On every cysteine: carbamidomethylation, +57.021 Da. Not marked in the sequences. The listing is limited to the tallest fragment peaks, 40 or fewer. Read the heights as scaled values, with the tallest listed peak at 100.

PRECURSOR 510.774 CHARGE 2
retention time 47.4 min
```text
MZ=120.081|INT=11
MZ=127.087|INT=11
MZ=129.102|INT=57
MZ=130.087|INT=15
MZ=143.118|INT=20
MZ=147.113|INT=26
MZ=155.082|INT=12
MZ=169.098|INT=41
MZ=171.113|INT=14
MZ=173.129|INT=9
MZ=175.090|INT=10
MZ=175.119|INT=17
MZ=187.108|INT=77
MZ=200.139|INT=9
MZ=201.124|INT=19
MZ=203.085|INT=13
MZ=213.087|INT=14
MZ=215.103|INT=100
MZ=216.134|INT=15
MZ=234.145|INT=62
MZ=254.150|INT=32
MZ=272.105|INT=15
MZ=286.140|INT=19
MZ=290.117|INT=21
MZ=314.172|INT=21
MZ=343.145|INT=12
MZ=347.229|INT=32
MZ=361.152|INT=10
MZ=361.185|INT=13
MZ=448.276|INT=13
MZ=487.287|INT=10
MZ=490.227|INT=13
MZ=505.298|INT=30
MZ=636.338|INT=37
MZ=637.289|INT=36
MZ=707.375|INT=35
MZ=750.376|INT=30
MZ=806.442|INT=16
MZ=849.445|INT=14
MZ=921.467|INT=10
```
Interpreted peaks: 147.113 = y1+ | 234.145 = y2+ | 347.229 = y3+ | 448.276 = y4+ | 505.298 = y5+ | 636.338 = y6+ | 707.375 = y7+ | 806.442 = y8+ | 921.467 = y9+ | 215.103 = b2+ | 314.172 = b3+ | 129.102 = y1-H2O+ | 130.087 = y1-NH3+ | 216.134 = y2-H2O+ | 487.287 = y5-H2O+ | 187.108 = a2+ | 143.118 = internal-VA-CO | 171.113 = internal-VA | 173.129 = internal-LS-CO | 175.090 = internal-AM-CO | 201.124 = internal-LS | 203.085 = internal-AM | 272.105 = internal-MGT-H2O | 286.140 = internal-DVA | 290.117 = internal-MGT | 361.152 = internal-AMGT
Sequences that fit:
1. VDVAMGTLSK (0.99)
Mods: none
Calculated mass: 1019.5321 Da
Matched intensity: 73%
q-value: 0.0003
Organism: Treponema denticola
Precursor neutral mass: 1019.533 Da

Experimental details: Taxonomy: Treponema denticola ATCC 35405. The sample: strain: ATCC 35405. Cleavage enzyme: trypsin. Spectra from Q Exactive, fragmentation method HCD.